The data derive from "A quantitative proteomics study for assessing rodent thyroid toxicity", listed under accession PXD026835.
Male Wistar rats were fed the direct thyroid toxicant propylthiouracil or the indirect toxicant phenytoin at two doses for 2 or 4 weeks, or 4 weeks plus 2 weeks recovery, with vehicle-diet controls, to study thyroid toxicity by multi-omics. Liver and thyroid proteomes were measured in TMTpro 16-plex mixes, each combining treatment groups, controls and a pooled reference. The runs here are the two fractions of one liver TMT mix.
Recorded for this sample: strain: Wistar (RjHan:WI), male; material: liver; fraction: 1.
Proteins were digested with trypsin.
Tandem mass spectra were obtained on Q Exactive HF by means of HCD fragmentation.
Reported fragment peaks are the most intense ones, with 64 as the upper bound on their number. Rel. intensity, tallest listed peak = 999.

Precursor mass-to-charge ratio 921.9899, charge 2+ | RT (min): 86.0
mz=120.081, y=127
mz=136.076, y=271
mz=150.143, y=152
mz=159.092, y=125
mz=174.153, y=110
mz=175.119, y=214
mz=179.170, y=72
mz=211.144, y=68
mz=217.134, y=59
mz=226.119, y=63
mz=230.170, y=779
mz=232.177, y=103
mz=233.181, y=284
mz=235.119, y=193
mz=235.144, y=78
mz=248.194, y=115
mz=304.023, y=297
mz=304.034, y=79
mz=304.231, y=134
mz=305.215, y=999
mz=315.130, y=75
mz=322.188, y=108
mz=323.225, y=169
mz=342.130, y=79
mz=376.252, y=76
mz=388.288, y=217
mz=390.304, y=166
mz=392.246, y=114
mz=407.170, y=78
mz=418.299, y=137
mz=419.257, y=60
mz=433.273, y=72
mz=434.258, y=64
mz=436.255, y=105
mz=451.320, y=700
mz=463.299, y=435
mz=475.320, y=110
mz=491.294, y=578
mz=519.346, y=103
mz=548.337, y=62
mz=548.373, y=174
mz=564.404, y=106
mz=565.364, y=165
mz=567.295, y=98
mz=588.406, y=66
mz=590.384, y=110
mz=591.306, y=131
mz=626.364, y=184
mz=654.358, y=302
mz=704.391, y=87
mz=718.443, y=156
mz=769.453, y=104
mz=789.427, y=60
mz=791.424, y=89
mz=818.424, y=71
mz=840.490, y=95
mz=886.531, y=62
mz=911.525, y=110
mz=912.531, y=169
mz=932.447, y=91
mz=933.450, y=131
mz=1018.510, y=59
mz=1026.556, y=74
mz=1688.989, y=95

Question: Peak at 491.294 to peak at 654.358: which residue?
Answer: The gap equals 163.064 and corresponds to tyrosine (Y), which has a residue mass of 163.063.

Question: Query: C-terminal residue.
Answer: Lysine, written K.

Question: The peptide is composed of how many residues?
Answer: 10 residues long.

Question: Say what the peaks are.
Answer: 120.081 is imm. F | 136.076 is imm. Y | 159.092 is imm. W | 305.215 is intact tag | 315.130 is int N[Deamidated]AAG | 451.320 is y1 | 463.299 is a1 | 491.294 is b1 | 548.337 is y2-NH3 | 565.364 is y2 | 626.364 is a2 | 654.358 is b2 | 769.453 is y4 | 789.427 is a3 | 840.490 is y5 | 911.525 is y6 | 932.447 is b4 | 1026.556 is y7

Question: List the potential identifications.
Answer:
#1 [TMTpro]-WYYN[Deamidated]AAGFNK[TMTpro] [very high, 99%]

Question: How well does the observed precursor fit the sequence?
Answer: Referenced to the computed m/z of 921.9872, the error is +3.0 ppm.

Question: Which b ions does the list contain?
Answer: b1, b2 and b4.

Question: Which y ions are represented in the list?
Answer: y1, y2, y4, y5, y6 and y7.